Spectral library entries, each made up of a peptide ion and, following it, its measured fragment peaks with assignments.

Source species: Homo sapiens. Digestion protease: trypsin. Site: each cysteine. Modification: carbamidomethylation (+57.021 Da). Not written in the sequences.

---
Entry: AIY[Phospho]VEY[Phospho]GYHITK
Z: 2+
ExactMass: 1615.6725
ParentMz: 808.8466
peaks:
  129.803: 39
  161.362: 37
  209.344: 39
  225.480: 62
  428.147: 52
  428.158: 699  # b3+
  428.165: 214
  429.353: 56
  439.239: 283
  458.502: 39
  481.168: 200
  498.302: 272  # y4+
  527.223: 221  # b4+
  576.166: 191
  601.796: 435
  656.271: 227  # b5+
  656.299: 141
  659.261: 270
  668.195: 294
  669.295: 334
  672.909: 161
  677.165: 262
  694.806: 137
  717.286: 557
  718.381: 330  # y6+
  718.396: 999
  718.592: 73
  724.188: 62
  725.581: 302
  730.258: 345
  744.279: 157
  773.322: 305  # y11++
  773.354: 182
  777.280: 300
  779.288: 152
  779.688: 133
  800.831: 326
  803.681: 64
  810.843: 277
  889.411: 97
  899.302: 189  # b6+
  908.376: 253
  961.464: 187
  1055.818: 39
  1072.450: 281  # y8-H2O+
  1090.450: 214
  1090.466: 144  # y8+
  1091.454: 219
  1091.471: 144  # y8+ isotope
  1157.373: 41
  1185.413: 156
  1189.511: 180
  1189.530: 530  # y9+
  1196.162: 58
  1267.307: 178
  1271.412: 39
  1306.600: 101
  1341.646: 43
  1343.527: 176
  1352.611: 109
  1370.565: 360
  1388.589: 126
  1410.847: 39
  1601.371: 39
P(correct): 0.98

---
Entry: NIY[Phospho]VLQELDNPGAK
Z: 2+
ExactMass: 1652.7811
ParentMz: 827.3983
peaks:
  343.104: 71  # int. Y[Phospho]V
  368.105: 47
  372.226: 680  # y4+
  373.223: 91
  454.132: 44  # b3-NH3+
  471.162: 822  # b3+
  471.222: 36
  471.268: 37
  472.174: 46
  473.257: 33
  485.186: 42
  486.265: 191  # y5+
  486.295: 64
  519.255: 42
  542.243: 33
  542.797: 35
  551.249: 33
  553.203: 74  # b4-NH3+
  553.217: 44
  570.233: 919  # b4+
  570.256: 41
  583.307: 43
  597.314: 64
  600.305: 35
  601.295: 542  # y6+
  671.412: 33
  683.319: 689  # b5+
  683.350: 40
  683.363: 55
  695.821: 36
  700.348: 52
  704.820: 35
  713.836: 165  # y12++
  714.384: 607  # y7+
  716.378: 36
  770.371: 122  # y13++
  795.874: 39
  810.368: 36
  811.376: 141  # b6+
  818.393: 96  # prec-H2O++
  818.891: 126  # prec-NH3++
  819.381: 134
  819.412: 37
  843.423: 999  # y8+
  845.420: 96
  846.464: 34
  940.405: 37
  940.422: 221  # b7+
  953.462: 60  # y9-H2O+
  954.451: 90  # y9-NH3+
  971.482: 877  # y9+
  971.520: 37
  972.505: 34
  1036.476: 36  # b8-NH3+
  1037.474: 75
  1053.504: 217  # b8+
  1084.565: 394  # y10+
  1084.595: 51
  1095.554: 40
  1168.533: 35  # b9+
  1169.536: 50  # b9+ isotope
  1183.633: 313  # y11+
  1282.565: 82  # b10+
  1426.663: 141  # y12+
P(correct): 0.99